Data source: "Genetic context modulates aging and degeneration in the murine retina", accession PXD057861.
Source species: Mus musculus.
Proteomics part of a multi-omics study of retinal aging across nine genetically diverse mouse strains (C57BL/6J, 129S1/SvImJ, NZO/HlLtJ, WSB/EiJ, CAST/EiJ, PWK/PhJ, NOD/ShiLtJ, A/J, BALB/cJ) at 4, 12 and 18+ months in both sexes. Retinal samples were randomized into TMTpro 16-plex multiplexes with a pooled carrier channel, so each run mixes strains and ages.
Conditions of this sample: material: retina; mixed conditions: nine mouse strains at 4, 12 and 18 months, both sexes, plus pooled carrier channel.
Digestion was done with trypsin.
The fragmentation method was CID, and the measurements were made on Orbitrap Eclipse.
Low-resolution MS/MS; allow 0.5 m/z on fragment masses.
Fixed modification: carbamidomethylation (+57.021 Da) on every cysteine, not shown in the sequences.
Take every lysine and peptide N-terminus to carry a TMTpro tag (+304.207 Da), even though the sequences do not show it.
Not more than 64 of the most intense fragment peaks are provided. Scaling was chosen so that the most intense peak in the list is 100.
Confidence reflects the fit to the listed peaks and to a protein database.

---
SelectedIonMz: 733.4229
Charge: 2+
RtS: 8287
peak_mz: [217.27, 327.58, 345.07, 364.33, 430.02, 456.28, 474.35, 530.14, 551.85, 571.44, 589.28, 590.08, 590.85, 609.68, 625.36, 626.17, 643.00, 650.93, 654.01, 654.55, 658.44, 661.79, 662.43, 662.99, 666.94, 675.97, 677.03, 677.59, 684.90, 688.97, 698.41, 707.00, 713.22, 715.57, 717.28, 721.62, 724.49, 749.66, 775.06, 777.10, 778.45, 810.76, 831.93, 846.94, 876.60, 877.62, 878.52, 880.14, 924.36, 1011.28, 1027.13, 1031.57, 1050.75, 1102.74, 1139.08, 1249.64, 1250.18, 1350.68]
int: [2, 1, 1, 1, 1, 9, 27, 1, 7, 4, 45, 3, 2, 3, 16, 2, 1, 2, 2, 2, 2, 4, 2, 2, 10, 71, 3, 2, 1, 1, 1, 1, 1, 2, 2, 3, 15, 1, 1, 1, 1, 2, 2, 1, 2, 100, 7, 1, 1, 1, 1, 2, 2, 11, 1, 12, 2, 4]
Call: GVLFGVPGAFTP
Confidence in the match: near certain, 99%
Close rivals: none close
Molecular formula: C65[13C]7H109N13[15N]2O17; Theoretical neutral mass: 1464.8301 Da; Precursor error: +0.8 ppm; Explained intensity: 55%; Cleavages seen: 5 of 11; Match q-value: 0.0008; From protein: Peroxiredoxin-5, mitochondrial (Prdx5, P99029); Measured neutral mass: 1464.831 Da; Residues whose order the peaks leave open: G1-F4, G5-V6, P7-A9
Ion assignments: 474.35: y5-H2O+, 571.44: y6-H2O+, 589.28: y6+, 721.62: b4+, 724.49: parent-H2O++, 877.62: b6+, 878.52: b6+ isotope, 1102.74: b9+, 1249.64: b10+, 1350.68: b11+